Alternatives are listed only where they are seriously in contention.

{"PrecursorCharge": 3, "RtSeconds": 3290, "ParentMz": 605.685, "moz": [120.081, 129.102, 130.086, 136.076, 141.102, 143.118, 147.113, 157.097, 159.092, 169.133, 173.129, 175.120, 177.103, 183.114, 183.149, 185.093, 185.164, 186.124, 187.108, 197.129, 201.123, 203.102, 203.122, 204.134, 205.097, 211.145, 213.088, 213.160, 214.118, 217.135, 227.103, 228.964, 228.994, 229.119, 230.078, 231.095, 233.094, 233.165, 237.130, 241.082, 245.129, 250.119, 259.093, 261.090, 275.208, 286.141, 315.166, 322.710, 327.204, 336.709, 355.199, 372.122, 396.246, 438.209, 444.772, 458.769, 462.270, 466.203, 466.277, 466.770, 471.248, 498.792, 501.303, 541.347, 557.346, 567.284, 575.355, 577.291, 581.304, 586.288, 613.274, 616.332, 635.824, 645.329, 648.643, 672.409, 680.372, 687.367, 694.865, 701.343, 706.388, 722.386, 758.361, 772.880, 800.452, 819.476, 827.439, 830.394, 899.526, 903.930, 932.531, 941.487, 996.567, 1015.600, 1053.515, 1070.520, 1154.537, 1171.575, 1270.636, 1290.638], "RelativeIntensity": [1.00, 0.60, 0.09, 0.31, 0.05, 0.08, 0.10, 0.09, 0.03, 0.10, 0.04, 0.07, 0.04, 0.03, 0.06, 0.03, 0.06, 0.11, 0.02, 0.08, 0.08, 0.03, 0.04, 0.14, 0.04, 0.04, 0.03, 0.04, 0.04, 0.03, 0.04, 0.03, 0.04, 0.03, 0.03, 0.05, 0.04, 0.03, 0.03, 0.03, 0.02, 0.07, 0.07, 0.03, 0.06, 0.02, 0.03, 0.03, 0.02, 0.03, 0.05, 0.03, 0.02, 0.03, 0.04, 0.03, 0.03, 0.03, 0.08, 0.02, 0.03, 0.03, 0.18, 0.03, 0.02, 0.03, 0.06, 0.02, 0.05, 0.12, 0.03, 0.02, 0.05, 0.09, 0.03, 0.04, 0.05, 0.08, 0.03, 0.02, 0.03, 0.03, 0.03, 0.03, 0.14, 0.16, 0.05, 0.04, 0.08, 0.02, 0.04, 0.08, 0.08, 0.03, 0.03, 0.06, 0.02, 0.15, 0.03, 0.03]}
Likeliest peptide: YGLKIPFPVIADPEKK
Conf.: 0.99
Mods: none
Calculated monoisotopic mass: 1814.0342 Da
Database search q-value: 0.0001
Annotation: F immonium (120.081), y1-H2O+ (129.102), Y immonium (136.076), y4+ (501.303), b7+ (819.476), y7+ (800.452), y1+ (147.113), y1-NH3+ (130.086), y6+ (687.367), y9+ (996.567), y8+ (899.526), b5+ (575.355), y2+ (275.208), int(PEK) (355.199), b6+ (672.409), b8++ (458.769), b9+ (1015.600), b6++ (336.709), b4+ (462.270), y9++ (498.792), y5+ (616.332), b5-H2O+ (557.346)

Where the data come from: Sample conditions: organism: Metallosphaera javensis; material: whole cells; treatment: none (host monoculture). The proteins underwent trypsin digestion. MS instrument: Orbitrap Exploris 480 | fragmentation: HCD.